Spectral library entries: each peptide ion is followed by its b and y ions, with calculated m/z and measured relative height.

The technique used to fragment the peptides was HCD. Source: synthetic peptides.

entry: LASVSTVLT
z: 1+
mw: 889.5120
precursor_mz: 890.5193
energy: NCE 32
mz_array: [185.128, 233.150, 272.160, 332.218, 371.229, 458.261, 520.298, 559.309, 658.377, 771.461]
intensity_array: [47, 36, 85, 9, 100, 28, 9, 53, 38, 9]
label: ["b2", "y2", "b3", "y3", "b4", "b5", "y5", "b6", "b7", "b8"]

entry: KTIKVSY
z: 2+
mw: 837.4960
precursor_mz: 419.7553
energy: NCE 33
mz_array: [182.081, 230.150, 269.113, 329.218, 343.234, 368.182, 471.329, 496.277, 570.397, 609.361, 657.429, 710.408]
intensity_array: [100, 7, 81, 11, 41, 7, 15, 70, 11, 37, 7, 44]
label: ["y1", "b2", "y2", "b6 2+", "b3", "y3", "b4", "y4", "b5", "y5", "b6", "y6"]

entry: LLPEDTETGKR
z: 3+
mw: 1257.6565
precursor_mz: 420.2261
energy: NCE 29
mz_array: [175.119, 227.175, 231.145, 303.214, 346.190, 360.235, 403.704, 461.283, 468.225, 516.751, 573.293, 590.326, 691.373, 806.400, 935.443]
intensity_array: [9, 13, 6, 1, 4, 9, 9, 16, 14, 100, 2, 7, 15, 40, 27]
label: ["y1", "b2", "y4 2+", "y2", "y6 2+", "y3", "y7 2+", "y4", "y8 2+", "y9 2+", "y10 2+", "y5", "y6", "y7", "y8"]

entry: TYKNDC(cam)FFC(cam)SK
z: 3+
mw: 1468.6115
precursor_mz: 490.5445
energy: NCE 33
mz_array: [147.113, 234.145, 265.118, 271.126, 311.645, 344.660, 391.661, 393.213, 394.175, 424.675, 507.256, 541.244, 603.258, 622.283, 684.789, 688.312, 782.314, 848.343, 929.382, 963.370, 1077.413]
intensity_array: [17, 48, 10, 6, 7, 3, 3, 2, 75, 2, 5, 100, 55, 13, 21, 45, 9, 13, 2, 11, 30]
label: ["y1", "y2", "b2", "y4 2+", "b5 2+", "y5 2+", "b6 2+", "b3", "y3", "y6 2+", "b4", "y4", "y9 2+", "b5", "y10 2+", "y5", "b6", "y6", "b7", "y7", "y8"]

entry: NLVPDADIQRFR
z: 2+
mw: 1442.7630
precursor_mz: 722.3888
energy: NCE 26
mz_array: [175.119, 228.134, 322.187, 327.203, 417.733, 453.251, 539.282, 559.291, 606.347, 608.825, 665.367, 719.431, 725.346, 905.495, 1117.575, 1122.590, 1216.643, 1269.659]
intensity_array: [12, 54, 2, 54, 1, 100, 2, 80, 2, 22, 5, 41, 7, 16, 77, 5, 2, 7]
label: ["y1", "b2", "y2", "b3", "y6 2+", "y7 2+", "b5", "y9 2+", "y4", "y10 2+", "y11 2+", "y5", "b7", "y7", "y9", "b10", "y10", "b11"]

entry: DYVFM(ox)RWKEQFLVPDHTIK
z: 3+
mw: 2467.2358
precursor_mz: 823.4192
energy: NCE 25
mz_array: [147.113, 279.098, 710.383, 809.452, 879.937]
intensity_array: [33, 33, 100, 67, 67]
label: ["y1", "b2", "y6", "y7", "b13 2+"]

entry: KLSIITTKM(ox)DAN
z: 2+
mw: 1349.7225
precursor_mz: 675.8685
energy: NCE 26
mz_array: [133.061, 204.098, 242.186, 329.218, 442.302, 466.160, 555.386, 574.323, 594.255, 609.842, 656.434, 695.303, 757.482, 796.351, 885.577, 909.435, 1022.519, 1109.551, 1147.639, 1222.635]
intensity_array: [17, 7, 40, 15, 41, 8, 64, 43, 21, 72, 24, 36, 17, 100, 24, 76, 24, 99, 7, 36]
label: ["y1", "y2", "b2", "b3", "b4", "y4", "b5", "b10 2+", "y5", "b11 2+", "b6", "y6", "b7", "y7", "b8", "y8", "y9", "y10", "b10", "y11"]

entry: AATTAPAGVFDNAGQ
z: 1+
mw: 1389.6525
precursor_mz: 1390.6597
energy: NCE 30
mz_array: [143.081, 147.076, 204.098, 244.129, 275.135, 345.177, 389.178, 416.214, 504.205, 513.267, 584.304, 641.325, 651.273, 740.394, 750.342, 807.363, 878.400, 887.462, 975.453, 1002.489, 1046.490, 1116.532, 1187.569]
intensity_array: [1, 3, 4, 4, 3, 6, 4, 12, 5, 2, 2, 6, 17, 8, 3, 8, 3, 2, 100, 2, 12, 2, 4]
label: ["b2", "y1", "y2", "b3", "y3", "b4", "y4", "b5", "y5", "b6", "b7", "b8", "y6", "b9", "y7", "y8", "y9", "b10", "y10", "b11", "y11", "b12", "b13"]

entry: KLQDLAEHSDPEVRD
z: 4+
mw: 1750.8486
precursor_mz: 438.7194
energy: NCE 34
mz_array: [134.045, 185.626, 195.111, 242.186, 243.140, 290.146, 308.158, 370.245, 389.214, 468.251, 477.717, 485.272, 511.767, 518.257, 542.239, 569.280, 577.757, 598.356, 615.310, 617.807, 634.299, 682.328, 730.337, 798.436, 817.369]
intensity_array: [21, 3, 11, 15, 4, 21, 12, 19, 100, 17, 25, 75, 2, 22, 3, 52, 17, 9, 37, 3, 4, 1, 4, 3, 10]
label: ["y1", "b3 2+", "y3 2+", "b2", "b4 2+", "y2", "y5 2+", "b3", "y3", "b8 2+", "y8 2+", "b4", "b9 2+", "y4", "y9 2+", "b10 2+", "y10 2+", "b5", "y5", "b11 2+", "y11 2+", "b12 2+", "y6", "b7", "y7"]

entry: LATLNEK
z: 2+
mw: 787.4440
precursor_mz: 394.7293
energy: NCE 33
mz_array: [147.113, 185.128, 276.155, 286.176, 390.198, 503.282, 604.330, 675.367]
intensity_array: [44, 40, 32, 6, 93, 39, 100, 79]
label: ["y1", "b2", "y2", "b3", "y3", "y4", "y5", "y6"]

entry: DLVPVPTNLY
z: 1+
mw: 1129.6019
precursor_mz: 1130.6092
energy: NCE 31
mz_array: [229.118, 328.187, 409.208, 425.239, 510.256, 524.308, 607.309, 706.377, 803.430, 902.498]
intensity_array: [18, 12, 12, 11, 3, 1, 100, 4, 21, 1]
label: ["b2", "b3", "y3", "b4", "y4", "b5", "y5", "y6", "y7", "y8"]

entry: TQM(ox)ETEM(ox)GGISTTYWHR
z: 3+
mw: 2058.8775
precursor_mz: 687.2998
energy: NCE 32
mz_array: [175.119, 230.114, 312.178, 377.149, 381.688, 432.212, 475.728, 498.257, 506.192, 661.320, 662.809, 762.368, 777.854, 842.375, 863.416, 915.893, 950.448, 997.360, 1063.532, 1120.553, 1177.575]
intensity_array: [24, 40, 25, 4, 3, 3, 13, 34, 3, 30, 7, 36, 8, 9, 31, 14, 100, 8, 8, 12, 27]
label: ["y1", "b2", "y2", "b3", "y5 2+", "y6 2+", "y7 2+", "y3", "b4", "y4", "y11 2+", "y5", "y13 2+", "y14 2+", "y6", "y15 2+", "y7", "b9", "y8", "y9", "y10"]